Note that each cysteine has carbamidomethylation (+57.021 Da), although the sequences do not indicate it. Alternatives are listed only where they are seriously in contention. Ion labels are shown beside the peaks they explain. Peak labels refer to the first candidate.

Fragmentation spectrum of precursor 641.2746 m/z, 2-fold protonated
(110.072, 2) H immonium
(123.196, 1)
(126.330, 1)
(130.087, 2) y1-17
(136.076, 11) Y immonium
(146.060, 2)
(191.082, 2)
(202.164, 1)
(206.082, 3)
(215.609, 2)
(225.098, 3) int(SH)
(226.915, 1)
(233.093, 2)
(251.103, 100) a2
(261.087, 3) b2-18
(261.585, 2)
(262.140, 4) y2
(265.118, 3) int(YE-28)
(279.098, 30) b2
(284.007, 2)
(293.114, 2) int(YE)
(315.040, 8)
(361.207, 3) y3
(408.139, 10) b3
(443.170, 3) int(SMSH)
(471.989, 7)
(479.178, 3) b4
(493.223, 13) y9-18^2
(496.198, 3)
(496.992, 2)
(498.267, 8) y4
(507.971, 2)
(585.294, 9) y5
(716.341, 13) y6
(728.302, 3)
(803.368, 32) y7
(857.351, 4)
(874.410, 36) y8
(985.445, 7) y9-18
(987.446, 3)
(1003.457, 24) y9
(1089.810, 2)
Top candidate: N(+0.98)YEASMSHVDK, 0.99
Mods: deamidation on N1
Chemical formula: C53H80N14O21S
Calculated monoisotopic mass: 1280.5343 Da
Error: +0.3 ppm
Bonds covered: 8 of 10
Protein match: Inositol polyphosphate-5-phosphatase A (INPP5A, Q14642)
Observed mass: 1280.535 Da
Stretches of unproven order: N1-Y2, D10-K11

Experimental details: The sample is from Homo sapiens. Protease for the digest: trypsin. Spectra were acquired by HCD fragmentation.